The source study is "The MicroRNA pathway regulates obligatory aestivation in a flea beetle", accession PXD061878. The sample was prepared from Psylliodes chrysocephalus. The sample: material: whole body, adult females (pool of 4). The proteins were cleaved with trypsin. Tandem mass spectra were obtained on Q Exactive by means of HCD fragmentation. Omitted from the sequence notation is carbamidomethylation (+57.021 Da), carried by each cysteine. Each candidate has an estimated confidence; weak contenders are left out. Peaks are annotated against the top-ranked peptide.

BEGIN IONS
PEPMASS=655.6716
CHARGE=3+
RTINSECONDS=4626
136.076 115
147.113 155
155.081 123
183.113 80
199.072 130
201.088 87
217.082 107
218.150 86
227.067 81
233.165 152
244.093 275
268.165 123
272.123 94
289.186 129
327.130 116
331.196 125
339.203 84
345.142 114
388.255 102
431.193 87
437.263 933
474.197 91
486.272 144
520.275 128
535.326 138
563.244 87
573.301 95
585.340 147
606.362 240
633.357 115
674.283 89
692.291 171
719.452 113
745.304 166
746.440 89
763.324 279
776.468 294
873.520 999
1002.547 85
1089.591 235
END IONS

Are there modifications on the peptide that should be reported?
No, none to report.

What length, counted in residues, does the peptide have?
19 amino acid residues.

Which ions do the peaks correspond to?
{"y(1)+": 147.113, "y(2)+": 218.150, "y(3)+": 289.186, "y(4)+": 388.255, "y(5)+": 535.326, "y(5)++": 268.165, "y(6)+": 606.362, "y(7)+": 719.452, "y(8)+": 776.468, "y(9)+": 873.520, "y(9)++": 437.263, "y(10)+": 1002.547, "y(11)+": 1089.591, "b(2)+": 244.093, "b(3)+": 345.142, "b(5)+": 563.244, "b(6)+": 692.291, "b(7)+": 763.324, "b(2)-NH3+": 227.067, "b(3)-H2O+": 327.130, "b(4)-H2O+": 474.197, "b(6)-H2O+": 674.283, "b(7)-H2O+": 745.304, "int PG": 155.081, "int SE-H2O": 199.072, "int AE": 201.088, "int SE": 217.082, "int AEA": 272.123, "int PGLA": 339.203, "int PGLAF": 486.272, "int PGLAFV": 585.340}

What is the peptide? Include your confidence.
DQTFAEAISEPGLAFVAAK (99%)

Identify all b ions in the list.
b2, b3, b5, b6 and b7.